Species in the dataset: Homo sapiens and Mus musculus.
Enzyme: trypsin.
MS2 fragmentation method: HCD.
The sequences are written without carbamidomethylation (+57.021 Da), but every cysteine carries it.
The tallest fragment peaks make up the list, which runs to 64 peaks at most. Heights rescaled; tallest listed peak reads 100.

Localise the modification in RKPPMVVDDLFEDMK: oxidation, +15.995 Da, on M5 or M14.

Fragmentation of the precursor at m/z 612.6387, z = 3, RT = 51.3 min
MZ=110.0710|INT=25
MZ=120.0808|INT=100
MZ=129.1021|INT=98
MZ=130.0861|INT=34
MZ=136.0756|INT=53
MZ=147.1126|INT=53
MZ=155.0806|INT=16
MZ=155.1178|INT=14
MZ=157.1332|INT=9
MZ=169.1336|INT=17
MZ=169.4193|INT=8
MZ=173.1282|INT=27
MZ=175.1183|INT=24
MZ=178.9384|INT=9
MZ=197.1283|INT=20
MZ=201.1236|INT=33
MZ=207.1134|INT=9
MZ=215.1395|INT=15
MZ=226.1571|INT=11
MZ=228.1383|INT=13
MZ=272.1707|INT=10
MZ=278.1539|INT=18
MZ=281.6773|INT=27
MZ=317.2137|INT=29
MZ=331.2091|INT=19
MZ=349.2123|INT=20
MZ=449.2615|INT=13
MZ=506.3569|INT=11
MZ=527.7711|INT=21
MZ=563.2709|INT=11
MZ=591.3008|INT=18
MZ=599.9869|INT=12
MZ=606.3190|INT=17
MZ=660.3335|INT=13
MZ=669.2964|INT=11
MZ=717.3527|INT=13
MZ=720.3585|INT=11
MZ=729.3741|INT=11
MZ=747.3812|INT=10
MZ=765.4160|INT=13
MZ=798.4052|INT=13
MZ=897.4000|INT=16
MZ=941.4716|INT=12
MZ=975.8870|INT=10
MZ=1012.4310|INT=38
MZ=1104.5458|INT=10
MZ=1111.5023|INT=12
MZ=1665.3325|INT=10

The signal assigned to y2 at 278.1539, b9(2+) at 527.7711 and y8 at 1012.4310 is compatible with M5 and not with M14. site: M5 | peptide: RKPPM[Oxidation]VVDDLFEDMK.

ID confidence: firm, 99%
Ion assignments: 120.0808: F immonium | 129.1021: y1-H2O | 147.1126: y1 | 1012.4310: y8 | 130.0861: y1-NH3 | 527.7711: b9(2+) | 278.1539: y2 | 897.4000: y7 | 1111.5023: y9 | 669.2964: y5